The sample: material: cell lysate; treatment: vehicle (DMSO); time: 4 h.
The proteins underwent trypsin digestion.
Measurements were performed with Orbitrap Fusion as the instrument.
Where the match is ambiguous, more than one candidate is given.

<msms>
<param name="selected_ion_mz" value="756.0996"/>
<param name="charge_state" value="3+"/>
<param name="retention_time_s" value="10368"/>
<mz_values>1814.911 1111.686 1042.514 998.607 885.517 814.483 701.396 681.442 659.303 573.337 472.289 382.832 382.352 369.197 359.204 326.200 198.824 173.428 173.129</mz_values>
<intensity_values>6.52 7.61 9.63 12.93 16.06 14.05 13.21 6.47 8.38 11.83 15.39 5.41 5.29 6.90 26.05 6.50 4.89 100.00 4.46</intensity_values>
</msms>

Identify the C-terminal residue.
R, that is, arginine.

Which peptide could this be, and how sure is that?
TVDPM[Oxidation]VIAAQIILALQTIPSR (confidence 99%)

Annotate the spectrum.
  359.204 y3
  885.517 y8
  472.289 y4
  814.483 y7
  701.396 y6
  998.607 y9
  573.337 y5
  659.303 b6
  1111.686 y10
  173.129 a2

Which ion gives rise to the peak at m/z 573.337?
It is y5 at m/z 573.337: the last 5 residues (TIPSR), charge 1+.

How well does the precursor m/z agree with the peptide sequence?
Error +0.1 ppm vs. calculated m/z 756.0995.

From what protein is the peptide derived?
Amidohydrolase (CLOSTASPAR_05263, C0D7L6, [Clostridium] asparagiforme), residues 197 to 217.

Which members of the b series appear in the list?
b6.